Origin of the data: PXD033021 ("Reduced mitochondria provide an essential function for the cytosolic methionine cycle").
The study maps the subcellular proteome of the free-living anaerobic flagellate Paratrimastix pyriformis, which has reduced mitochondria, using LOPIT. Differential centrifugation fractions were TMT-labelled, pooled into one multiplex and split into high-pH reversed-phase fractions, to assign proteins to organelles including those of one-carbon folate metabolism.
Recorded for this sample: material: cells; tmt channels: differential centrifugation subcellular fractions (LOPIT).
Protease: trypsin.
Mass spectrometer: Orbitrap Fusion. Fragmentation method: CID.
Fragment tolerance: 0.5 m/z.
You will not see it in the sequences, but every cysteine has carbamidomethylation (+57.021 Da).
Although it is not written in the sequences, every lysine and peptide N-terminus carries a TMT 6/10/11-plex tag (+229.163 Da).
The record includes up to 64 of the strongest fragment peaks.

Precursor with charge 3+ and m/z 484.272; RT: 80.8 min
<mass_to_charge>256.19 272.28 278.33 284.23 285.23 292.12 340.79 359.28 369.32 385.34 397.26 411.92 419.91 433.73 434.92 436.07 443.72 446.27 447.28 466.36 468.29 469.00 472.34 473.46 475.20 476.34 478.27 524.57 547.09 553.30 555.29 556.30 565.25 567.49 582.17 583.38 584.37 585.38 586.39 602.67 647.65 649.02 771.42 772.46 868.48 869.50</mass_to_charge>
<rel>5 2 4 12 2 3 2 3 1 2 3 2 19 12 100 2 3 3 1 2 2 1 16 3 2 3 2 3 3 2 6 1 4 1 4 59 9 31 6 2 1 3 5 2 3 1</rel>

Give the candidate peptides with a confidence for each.
ESHPWISLPR
Estimated probability: 0.99

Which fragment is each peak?
y_5-H2O++ at 284.23 | b_4++ at 340.79 | b_1+ at 359.28 | y_3+ at 385.34 | b_5++ at 433.73 | y_7++ at 434.92 | b_2+ at 446.27 | b_2+ 13C at 447.28 | y_4+ at 472.34 | y_4+ 13C at 473.46 | a_3+ at 555.29 | b_3-H2O+ at 565.25 | b_3+ at 583.38 | b_3+ 13C at 584.37 | y_5+ at 585.38 | y_5+ 13C at 586.39 | y_6+ at 771.42 | y_6+ 13C at 772.46 | y_7+ at 868.48 | y_7+ 13C at 869.50

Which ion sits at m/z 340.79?
The m/z 340.79 peak is b_4++, meaning the first 4 residues (ESHP), charge 2+.

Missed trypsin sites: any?
None were missed.